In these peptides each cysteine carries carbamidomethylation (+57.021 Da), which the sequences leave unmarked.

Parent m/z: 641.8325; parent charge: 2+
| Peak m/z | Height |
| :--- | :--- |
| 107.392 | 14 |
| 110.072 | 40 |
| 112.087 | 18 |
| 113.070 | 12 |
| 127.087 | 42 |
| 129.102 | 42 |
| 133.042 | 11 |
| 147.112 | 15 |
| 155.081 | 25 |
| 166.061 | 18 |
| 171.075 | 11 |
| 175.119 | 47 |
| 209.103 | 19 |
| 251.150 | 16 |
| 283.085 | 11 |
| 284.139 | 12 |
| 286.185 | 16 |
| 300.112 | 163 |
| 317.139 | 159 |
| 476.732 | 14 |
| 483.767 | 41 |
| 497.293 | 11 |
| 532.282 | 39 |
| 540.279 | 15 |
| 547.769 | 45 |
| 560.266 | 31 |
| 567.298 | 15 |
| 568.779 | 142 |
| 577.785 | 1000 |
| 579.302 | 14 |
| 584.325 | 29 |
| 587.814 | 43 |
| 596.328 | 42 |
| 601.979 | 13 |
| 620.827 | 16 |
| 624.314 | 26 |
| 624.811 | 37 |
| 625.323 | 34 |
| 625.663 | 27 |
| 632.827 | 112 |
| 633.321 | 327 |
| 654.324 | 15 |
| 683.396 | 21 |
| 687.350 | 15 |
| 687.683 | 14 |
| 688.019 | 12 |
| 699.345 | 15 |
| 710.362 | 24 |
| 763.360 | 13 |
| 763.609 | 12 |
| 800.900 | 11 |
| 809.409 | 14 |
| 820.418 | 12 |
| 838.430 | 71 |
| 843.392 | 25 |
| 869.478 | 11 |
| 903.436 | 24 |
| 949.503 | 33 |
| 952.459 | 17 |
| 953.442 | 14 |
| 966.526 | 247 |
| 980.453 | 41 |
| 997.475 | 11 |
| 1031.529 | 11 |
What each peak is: {"y1 +K": 147.112, "y4 +GHR": 497.293, "y5 +S": 584.325, "y6 +V": 683.396, "y7 +W": 869.478, "y8 +P": 966.526, "y8^2": 483.767, "b2 +CR": 317.139, "b5 +PWV": 699.345, "b7 +SG": 843.392, "b8 +H": 980.453, "b9^2 +R": 568.779, "y1-H2O": 129.102, "y2-NH3": 286.185, "y5-NH3": 567.298, "y8-NH3": 949.503, "b2-NH3": 300.112, "b9-NH3^2": 560.266, "a1": 133.042, "a8": 952.459, "precursor-H2O^2": 632.827, "precursor-NH3^2": 633.321, "int. PW": 284.139, "Imm-H": 110.072, "Imm-R-NH3": 112.087}
Sequence: CRPWVSGHRK
Confidence in the match: high, 99%
Modified residues: only the fixed ones
Molecular formula: C55H87N21O13S
Precursor mass error: -0.7 ppm
Share of listed intensity explained: 46%
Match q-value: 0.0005
Peptide ends: one end was not made by the enzyme
Residues whose order the peaks leave open: C1-R2

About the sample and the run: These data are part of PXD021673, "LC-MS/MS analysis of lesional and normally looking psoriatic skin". The sample was prepared from Homo sapiens. The sample: material: healthy skin; clinical group: healthy volunteer. Enzymatic digestion was performed using trypsin. Recorded with HCD fragmentation (instrument: Q Exactive).